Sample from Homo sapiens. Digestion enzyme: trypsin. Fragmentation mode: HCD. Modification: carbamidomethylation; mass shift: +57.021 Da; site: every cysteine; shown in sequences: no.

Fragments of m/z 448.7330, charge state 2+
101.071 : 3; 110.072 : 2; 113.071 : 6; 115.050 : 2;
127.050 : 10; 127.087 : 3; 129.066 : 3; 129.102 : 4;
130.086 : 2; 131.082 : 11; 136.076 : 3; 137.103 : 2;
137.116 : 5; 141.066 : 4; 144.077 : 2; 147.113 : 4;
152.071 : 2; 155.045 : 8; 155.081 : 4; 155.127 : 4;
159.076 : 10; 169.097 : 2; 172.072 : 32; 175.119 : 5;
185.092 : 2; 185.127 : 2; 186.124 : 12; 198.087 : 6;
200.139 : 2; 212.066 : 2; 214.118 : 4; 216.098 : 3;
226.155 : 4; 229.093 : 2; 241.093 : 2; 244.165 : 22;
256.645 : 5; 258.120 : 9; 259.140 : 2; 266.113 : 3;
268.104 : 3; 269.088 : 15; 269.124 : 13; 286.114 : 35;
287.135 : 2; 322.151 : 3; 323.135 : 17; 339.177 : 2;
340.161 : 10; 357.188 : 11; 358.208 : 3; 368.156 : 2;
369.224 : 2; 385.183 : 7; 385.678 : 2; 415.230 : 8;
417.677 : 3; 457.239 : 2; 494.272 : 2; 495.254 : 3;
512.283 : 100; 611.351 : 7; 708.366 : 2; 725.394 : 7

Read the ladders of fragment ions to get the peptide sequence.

With m/z 448.7330 and charge 2+, the precursor has a neutral mass of 895.451 Da.

y-ion ladder, read starting at the C-terminus, from H2O plus a proton (19.018):
y1 147.113: +128.095 = K
y2 244.165: +97.052 = P
y3 358.208: +114.043 = N
y4 415.230: +57.022 = G
y5 512.283: +97.053 = P
y6 611.351: +99.068 = V
y7 725.394: +114.043 = N
Gap between the last y ion and the whole peptide (MH+): 171.06 = tentatively G + N, order unknown

b series, N-terminal end first, starting from the mass of a proton (1.007):
b2 172.072: +171.065 = tentatively G + N, order unknown
b3 286.114: +114.042 = N
b4 385.183: +99.069 = V

From these steps alone: [171.065 Da]NVPGNPK.

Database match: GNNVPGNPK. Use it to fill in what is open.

171.065 Da is GN, whose residues add up to 171.064.
Calculated mass 895.451 Da; observed 895.451 Da.

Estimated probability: 0.99
Matched peaks: 127.09 -> int(PG-28); 129.10 -> y1-18; 130.09 -> y1-17; 144.08 -> a2; 147.11 -> y1; 155.05 -> b2-17; 155.08 -> int(PG); 172.07 -> b2; 186.12 -> int(NV-28); 214.12 -> int(NV); 226.16 -> y2-18; 229.09 -> int(NN); 244.17 -> y2; 256.65 -> y5^2+; 258.12 -> a3; 268.10 -> b3-18; 269.09 -> b3-17; 269.12 -> int(PGN); 286.11 -> b3; 357.19 -> a4; 358.21 -> y3; 368.16 -> b4-17; 385.18 -> b4; 415.23 -> y4; 495.25 -> y5-17; 512.28 -> y5; 611.35 -> y6; 708.37 -> y7-17; 725.39 -> y7